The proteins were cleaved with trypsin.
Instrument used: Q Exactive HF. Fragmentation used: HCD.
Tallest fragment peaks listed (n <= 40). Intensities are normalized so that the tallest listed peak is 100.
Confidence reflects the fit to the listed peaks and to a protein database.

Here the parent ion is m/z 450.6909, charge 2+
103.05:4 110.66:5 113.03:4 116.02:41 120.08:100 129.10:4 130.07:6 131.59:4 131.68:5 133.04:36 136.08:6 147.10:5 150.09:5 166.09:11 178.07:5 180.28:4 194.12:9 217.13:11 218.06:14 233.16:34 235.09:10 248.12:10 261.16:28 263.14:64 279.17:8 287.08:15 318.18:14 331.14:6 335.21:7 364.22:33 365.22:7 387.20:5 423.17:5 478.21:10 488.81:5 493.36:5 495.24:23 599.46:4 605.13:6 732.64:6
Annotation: immonium F = 120.08 | immonium C(cam) = 133.04 | y1 = 166.09 | GC(cam) internal = 218.06 | a2 = 233.16 | b2 = 261.16 | y2 = 263.14 | b3 = 318.18 | LGC(cam) internal = 331.14 | y3 = 423.17 | b4 = 478.21
Peptide: FLGC(cam)C(cam)PF
Certainty: 95%
Alternatives: -
Chemical formula: C41H57N9O10S2 | Monoisotopic mass: 899.3670 Da | Mass error: +0.3 ppm | Intensity explained: 55% | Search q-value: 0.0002 | Neutral mass: 899.367 Da | Termini: one end was not made by the enzyme | Residues the ladder does not order: F1-L2